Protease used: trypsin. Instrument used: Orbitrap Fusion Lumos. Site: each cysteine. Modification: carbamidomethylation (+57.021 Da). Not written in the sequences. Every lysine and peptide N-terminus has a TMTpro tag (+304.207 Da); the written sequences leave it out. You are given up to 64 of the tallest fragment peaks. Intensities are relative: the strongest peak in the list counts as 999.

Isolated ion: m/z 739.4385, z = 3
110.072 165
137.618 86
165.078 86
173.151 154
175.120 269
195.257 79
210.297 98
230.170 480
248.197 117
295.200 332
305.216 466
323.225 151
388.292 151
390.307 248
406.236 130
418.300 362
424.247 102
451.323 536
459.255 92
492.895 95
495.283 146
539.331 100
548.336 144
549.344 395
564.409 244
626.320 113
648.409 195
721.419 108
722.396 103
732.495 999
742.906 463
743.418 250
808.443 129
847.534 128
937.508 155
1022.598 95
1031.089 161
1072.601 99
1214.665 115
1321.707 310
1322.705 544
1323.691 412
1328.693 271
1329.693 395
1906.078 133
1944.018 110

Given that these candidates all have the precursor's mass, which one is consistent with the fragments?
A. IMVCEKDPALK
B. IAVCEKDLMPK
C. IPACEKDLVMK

A - IMVCEKDPALK. How many b and y ions does each candidate match? 9 for A, 2 for B and 2 for C.

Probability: 99%
Assigned peaks: 732.495 [y4]; 451.323 [y1]; 305.216 [cleaved tag]; 742.906 [b7++]; 549.344 [b2]; 418.300 [b1]; 390.307 [a1]; 564.409 [y2]; 648.409 [b3]; 808.443 [b4]; 847.534 [y5]